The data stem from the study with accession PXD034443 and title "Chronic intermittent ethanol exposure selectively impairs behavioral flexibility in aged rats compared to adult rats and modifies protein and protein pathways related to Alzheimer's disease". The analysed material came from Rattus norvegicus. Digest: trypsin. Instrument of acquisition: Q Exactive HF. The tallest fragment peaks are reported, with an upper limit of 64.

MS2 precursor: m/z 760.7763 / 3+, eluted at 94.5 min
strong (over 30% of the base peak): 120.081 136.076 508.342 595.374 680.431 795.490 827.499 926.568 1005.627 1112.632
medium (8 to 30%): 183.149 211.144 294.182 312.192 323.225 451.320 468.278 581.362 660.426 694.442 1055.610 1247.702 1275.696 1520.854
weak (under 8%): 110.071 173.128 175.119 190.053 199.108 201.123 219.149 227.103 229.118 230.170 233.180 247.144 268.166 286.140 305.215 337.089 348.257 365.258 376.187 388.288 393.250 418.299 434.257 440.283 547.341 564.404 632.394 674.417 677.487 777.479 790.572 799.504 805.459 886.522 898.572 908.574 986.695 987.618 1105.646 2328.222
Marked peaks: 451.320: y1, 508.342: y2, 595.374: y3, 694.442: y4, 795.490: y5, 908.574: y6, 1005.627: y7, 468.278: b1, 581.362: b2, 680.431: b3, 827.499: b4, 926.568: b5, 1055.610: b6, 1112.632: b7, 1275.696: b8, 777.479: y5-H2O, 987.618: y7-H2O, 440.283: a1, 799.504: a4, 898.572: a5, 1247.702: a8, 173.128: int TV-CO, 183.149: int PL-CO, 201.123: int TV, 211.144: int PL, 219.149: int VF-CO, 229.118: int VE, 247.144: int VF, 286.140: int VEG, 294.182: int PLT-H2O, 312.192: int PLT, 376.187: int FVE, 120.081: imm F, 136.076: imm Y, 305.215: intact tag
Proposed sequence: [+304.2071]-YIVFVEGYPLTVSGK[+304.2071]
Est. probability: 0.99
Other candidates: none in contention
Modified residues: a TMTpro tag on the N-terminus and a TMTpro tag on K15
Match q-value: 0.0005
Observed mass: 2279.307 Da
Residues whose order the peaks leave open: none